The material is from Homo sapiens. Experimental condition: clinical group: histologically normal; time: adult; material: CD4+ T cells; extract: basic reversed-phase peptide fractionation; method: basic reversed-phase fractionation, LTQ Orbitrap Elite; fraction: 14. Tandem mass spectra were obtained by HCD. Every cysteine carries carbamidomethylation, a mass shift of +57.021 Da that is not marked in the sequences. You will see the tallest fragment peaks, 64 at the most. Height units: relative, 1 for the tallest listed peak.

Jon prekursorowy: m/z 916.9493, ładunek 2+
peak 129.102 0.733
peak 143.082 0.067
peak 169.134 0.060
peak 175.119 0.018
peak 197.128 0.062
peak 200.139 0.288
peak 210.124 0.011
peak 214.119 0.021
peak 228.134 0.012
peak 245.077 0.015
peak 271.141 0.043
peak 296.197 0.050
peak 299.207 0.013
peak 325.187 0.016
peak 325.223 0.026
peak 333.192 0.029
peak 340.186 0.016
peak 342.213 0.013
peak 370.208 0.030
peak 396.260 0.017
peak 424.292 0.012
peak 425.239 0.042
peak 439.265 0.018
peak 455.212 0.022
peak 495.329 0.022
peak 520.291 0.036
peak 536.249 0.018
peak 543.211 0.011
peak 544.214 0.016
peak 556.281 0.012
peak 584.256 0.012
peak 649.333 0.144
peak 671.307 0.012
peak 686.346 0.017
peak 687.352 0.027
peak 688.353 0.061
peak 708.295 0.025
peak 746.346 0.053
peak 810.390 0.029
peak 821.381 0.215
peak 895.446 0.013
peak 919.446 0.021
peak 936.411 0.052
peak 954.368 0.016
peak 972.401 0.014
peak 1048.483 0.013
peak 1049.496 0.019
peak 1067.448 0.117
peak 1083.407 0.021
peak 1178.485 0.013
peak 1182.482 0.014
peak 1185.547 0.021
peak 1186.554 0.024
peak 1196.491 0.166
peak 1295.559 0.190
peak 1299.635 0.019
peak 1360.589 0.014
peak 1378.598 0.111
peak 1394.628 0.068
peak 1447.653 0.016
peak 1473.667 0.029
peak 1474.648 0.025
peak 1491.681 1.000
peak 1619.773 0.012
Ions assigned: 520.291 [y4]; 649.333 [y5 +E]; 821.381 [y7 +GD]; 936.411 [y8 +D]; 1067.448 [y9 +M]; 1196.491 [y10 +E]; 1295.559 [y11 +V]; 1394.628 [y12 +V]; 1491.681 [y13 +P]; 746.346 [y13^2]; 1619.773 [y14 +K]; 810.390 [y14^2]; 143.082 [b1 +(carb)-V]; 214.119 [b2 +A]; 342.213 [b3 +K]; 439.265 [b4 +P]; 1178.485 [y10-H2O]; 1473.667 [y13-H2O]; 1474.648 [y13-NH3]; 325.187 [b3-NH3]; 169.134 [PV-CO internal]; 197.128 [PV internal]; 200.139 [AK internal]; 245.077 [DE internal]; 296.197 [PVV internal]; 325.223 [KPV internal]; 396.260 [AKPV internal]; 424.292 [KPVV internal]; 425.239 [PVVE internal]; 556.281 [PVVEM internal]; 671.307 [PVVEMD internal]
Sequence: (carb)-VAKPVVEMDGDEMTRI (0.99)
Modified residues: carbamylation on the N-terminus
Formula: C76H129N21O27S2
From protein: Isocitrate dehydrogenase [NADP], mitochondrial (IDH2, P48735)
Organism: Homo sapiens
Measured neutral mass: 1831.884 Da
Order not fixed by the main ion series: G10-D11, M13-I16